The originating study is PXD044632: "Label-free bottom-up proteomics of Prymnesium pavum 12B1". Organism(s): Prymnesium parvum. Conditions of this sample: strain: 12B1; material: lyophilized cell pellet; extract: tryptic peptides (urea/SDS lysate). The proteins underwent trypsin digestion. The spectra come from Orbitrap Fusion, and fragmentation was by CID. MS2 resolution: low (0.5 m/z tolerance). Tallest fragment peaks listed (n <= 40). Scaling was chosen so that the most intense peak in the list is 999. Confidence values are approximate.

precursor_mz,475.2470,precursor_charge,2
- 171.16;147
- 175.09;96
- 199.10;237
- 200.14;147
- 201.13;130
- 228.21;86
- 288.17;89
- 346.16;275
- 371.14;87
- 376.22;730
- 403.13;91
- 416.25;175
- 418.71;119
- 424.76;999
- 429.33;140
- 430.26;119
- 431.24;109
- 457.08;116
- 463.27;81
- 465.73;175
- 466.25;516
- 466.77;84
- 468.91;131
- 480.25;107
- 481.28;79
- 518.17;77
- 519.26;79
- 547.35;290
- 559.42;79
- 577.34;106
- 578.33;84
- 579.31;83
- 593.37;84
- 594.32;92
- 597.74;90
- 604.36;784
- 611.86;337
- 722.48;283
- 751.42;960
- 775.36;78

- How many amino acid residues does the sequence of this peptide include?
  Length: 8 residues.

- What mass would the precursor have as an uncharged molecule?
  Result 948.479 Da; calc: (m/z − 1.00728) × 2.

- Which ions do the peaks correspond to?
    175.09 y1
  288.17 y2
  416.25 y3
  547.35 y4
  604.36 y5
  751.42 y6
  376.22 y6^2+
  424.76 y7^2+
  199.10 b2
  346.16 b3
  403.13 b4
  775.36 b7
  171.16 a2
  466.25 precursor-18^2+

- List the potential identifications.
  TPFGMQLR (almost certain, 99%)

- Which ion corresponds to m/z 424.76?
  m/z 424.76 is y7^2+: the last 7 residues (PFGMQLR), charge 2+.

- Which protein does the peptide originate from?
  PDZ domain-containing protein (AB1Y20_016036, A0AB34K2R7), residues 225 to 232.

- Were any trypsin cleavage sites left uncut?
  The peptide contains none.